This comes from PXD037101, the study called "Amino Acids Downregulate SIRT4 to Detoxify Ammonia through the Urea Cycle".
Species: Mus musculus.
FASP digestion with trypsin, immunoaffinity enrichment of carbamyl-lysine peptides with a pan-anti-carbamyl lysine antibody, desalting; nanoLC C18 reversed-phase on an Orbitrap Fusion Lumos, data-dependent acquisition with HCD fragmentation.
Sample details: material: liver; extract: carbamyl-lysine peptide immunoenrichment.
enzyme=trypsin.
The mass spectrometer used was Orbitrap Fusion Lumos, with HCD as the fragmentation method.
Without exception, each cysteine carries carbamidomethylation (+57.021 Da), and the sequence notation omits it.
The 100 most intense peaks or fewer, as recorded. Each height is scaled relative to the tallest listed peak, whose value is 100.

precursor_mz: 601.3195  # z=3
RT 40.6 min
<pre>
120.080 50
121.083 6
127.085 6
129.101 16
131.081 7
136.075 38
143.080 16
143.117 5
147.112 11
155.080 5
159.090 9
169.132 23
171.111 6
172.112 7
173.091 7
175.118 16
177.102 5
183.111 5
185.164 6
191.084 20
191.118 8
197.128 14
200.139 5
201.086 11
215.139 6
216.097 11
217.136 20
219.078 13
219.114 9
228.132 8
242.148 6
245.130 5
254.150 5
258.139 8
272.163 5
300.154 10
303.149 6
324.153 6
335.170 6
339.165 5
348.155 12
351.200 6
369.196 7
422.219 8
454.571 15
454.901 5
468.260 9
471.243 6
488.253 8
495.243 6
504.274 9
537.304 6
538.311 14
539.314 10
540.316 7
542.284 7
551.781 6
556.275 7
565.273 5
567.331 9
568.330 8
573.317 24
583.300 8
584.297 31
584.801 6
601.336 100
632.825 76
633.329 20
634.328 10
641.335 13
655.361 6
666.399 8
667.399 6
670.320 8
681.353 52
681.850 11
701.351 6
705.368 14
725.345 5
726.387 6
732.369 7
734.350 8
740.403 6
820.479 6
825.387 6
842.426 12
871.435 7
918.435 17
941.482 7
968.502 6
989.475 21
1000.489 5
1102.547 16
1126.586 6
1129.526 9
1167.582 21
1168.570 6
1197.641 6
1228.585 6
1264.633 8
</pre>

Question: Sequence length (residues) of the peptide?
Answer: It has 16 residues.

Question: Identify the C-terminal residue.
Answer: Arginine [R].

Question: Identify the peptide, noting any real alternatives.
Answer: MLPVPPPEVHASMQLR [almost certain]

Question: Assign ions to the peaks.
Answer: 175.12 [y1]; 217.14 [a2]; 245.13 [b2]; 324.15 [int PPE]; 471.24 [y8²⁺]; 538.31 [b5]; 584.30 [y10²⁺]; 584.80 [y10²⁺ iso1]; 632.83 [y11²⁺]; 633.33 [y11²⁺ iso1]; 681.35 [y12²⁺]; 681.85 [y12²⁺ iso1]; 705.37 [y6]; 825.39 [y7-NH3]; 842.43 [y7]; 941.48 [y8]; 1167.58 [y10]; 1264.63 [y11]

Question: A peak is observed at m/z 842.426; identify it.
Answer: The peak at m/z 842.426 is the ion y7, which here means the last 7 residues (HASMQLR), charge 1+.

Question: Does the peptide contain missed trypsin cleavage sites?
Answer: No missed sites.

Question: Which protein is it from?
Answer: Glutathione S-transferase theta-2 (Gstt2, Q61133), residues 224 to 239.